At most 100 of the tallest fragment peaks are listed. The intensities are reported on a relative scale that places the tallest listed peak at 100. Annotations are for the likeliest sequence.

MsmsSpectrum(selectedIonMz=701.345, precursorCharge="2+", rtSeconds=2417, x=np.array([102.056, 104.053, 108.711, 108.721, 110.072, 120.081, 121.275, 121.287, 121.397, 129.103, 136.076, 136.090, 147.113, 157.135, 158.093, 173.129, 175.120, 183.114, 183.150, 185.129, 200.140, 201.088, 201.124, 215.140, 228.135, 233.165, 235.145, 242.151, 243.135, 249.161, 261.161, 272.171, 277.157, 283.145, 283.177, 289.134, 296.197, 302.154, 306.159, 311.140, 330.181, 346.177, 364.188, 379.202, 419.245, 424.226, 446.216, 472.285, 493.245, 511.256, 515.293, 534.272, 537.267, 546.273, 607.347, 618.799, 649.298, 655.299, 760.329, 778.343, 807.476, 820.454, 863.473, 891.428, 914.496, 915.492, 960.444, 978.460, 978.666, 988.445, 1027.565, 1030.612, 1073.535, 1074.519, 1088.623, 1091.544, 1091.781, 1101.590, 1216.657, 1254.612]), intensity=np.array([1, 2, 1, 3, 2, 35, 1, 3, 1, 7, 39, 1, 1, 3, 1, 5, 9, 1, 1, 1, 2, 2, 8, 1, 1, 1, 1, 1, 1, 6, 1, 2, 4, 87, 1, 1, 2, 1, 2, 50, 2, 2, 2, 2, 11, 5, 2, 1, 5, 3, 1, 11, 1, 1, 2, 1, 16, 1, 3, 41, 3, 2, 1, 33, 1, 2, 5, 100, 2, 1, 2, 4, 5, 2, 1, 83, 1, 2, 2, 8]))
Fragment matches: {"y8": 978.460, "a2": 283.145, "y9": 1091.544, "b2": 311.140, "y6": 778.343, "immonium Y": 136.076, "immonium F": 120.081, "y7": 891.428, "y5": 649.298, "y3": 419.245, "y4": 534.272, "y1": 175.120, "LS internal": 201.124, "y10": 1254.612, "YL-CO internal": 249.161, "b4-H2O": 493.245, "y9-H2O": 1073.535, "y8-H2O": 960.444, "LS-CO internal": 173.129, "b3": 424.226, "YL internal": 277.157, "y6-H2O": 760.329, "b4": 511.256, "YLS-H2O internal": 346.177, "y9-NH3": 1074.519, "y2": 306.159, "YLS internal": 364.188, "immonium M": 104.053, "y7++": 446.216, "immonium E": 102.056, "y2-NH3": 289.134, "LS-H2O internal": 183.114, "LE internal": 243.135, "y1-NH3": 158.093, "y9-H2O++": 537.267, "LE-CO internal": 215.140, "y10-H2O++": 618.799, "y9++": 546.273}
Top candidate: FYLSLEDDLMR
Assignment confidence: 99%
Modifications: none | Molecular formula: C63H96N14O20S | Monoisotopic mass: 1400.6646 Da | Cleavages seen: 10 of 10 | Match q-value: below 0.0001 | Taxon: Nitratidesulfovibrio vulgaris | Observed mass: 1400.675 Da | Residues the ladder does not order: none

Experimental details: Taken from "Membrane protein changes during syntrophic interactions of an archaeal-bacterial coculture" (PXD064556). The study's record names Nitratidesulfovibrio vulgaris str. Hildenborough and Methanococcus maripaludis S2. The digest was prepared with trypsin. Fragmentation was carried out by HCD, with Orbitrap Exploris 480 as the instrument.